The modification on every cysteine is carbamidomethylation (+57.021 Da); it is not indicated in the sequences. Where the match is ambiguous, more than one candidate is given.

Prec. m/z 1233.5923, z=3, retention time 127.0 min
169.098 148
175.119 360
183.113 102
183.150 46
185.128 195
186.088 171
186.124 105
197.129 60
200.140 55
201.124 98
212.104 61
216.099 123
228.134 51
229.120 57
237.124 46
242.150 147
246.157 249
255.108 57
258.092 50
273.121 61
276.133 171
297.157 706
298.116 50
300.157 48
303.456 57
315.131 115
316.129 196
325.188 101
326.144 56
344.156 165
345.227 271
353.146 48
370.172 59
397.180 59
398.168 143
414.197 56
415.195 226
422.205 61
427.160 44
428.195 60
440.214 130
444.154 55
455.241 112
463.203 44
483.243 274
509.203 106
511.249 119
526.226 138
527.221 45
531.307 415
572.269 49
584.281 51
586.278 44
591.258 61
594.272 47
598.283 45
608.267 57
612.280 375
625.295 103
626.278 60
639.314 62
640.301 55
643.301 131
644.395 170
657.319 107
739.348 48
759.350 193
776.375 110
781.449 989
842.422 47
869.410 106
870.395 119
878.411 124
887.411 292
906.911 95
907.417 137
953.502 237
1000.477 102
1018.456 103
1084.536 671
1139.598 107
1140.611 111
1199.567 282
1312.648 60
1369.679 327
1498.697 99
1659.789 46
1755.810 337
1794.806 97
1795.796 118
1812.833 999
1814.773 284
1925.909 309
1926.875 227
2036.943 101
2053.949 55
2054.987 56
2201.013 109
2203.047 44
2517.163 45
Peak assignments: 175.119 y1 +R, 246.157 y2 +A, 345.227 y3 +V, 531.307 y4 +W, 644.395 y5 +L, 781.449 y6 +H, 953.502 y8 +GD, 1084.536 y9 +M, 1199.567 y10 +D, 1312.648 y11 +I, 1755.810 y15, 878.411 y15++, 1812.833 y16 +G, 906.911 y16++, 1925.909 y17 +I, 2053.949 y18 +Q, 185.128 b2 +IA, 242.150 b3 +G, 657.319 b7, 1369.679 b13, 1498.697 b14 +E, 2201.013 b20, 1794.806 y16-H2O, 1795.796 y16-NH3, 2036.943 y18-NH3, 325.188 b4-H2O, 440.214 b5-NH3, 511.249 b6-NH3, 639.314 b7-H2O, 640.301 b7-NH3, 739.348 b8-NH3, 869.410 b9-H2O, 870.395 b9-NH3, 1926.875 b18-NH3, 169.098 internal-PA, 186.088 internal-NA, 201.124 internal-EV-CO, 216.099 internal-TN, 229.120 internal-EV, 255.108 internal-GTN-H2O, 258.092 internal-PC, 273.121 internal-GTN, 276.133 internal-FQ, 297.157 internal-PAQ, 300.157 internal-AEV, 315.131 internal-NAE, 316.129 internal-WE, 344.156 internal-AGTN, 414.197 internal-NAEV, 428.195 internal-MPAQ, 444.154 internal-GPCE, 591.258 internal-QWEF, 612.280 internal-PAQWE, 759.350 internal-PAQWEF, 907.417 y16++ isotope
Rank 1: IAGTNAEVMPAQWEFQIGPCEGIDMGDHLWVAR (confidence 0.99)
PTMs: only the fixed ones; Precursor mass error: +11.7 ppm; Matched intensity: 73%; Cleavages seen: 20 of 32; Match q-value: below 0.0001; Protein's organism: Felis catus; Order not shown by the fragments: I1-A2, T4-E7, V8-W13, P19-C20, E21-G22, G26-D27

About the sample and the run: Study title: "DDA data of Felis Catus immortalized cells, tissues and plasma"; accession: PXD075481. Source species: Felis catus. Tissue homogenized in 8 M urea, reduced (TCEP), alkylated (iodoacetamide), trypsin digested, C18 cleaned; nanoLC DDA on Q Exactive HF, mostly 4 h gradients, three replicate runs per tissue. Sample details: material: brain tissue; health: healthy. The digest was prepared with trypsin. Peptides were fragmented with HCD and the spectra were recorded on Q Exactive HF.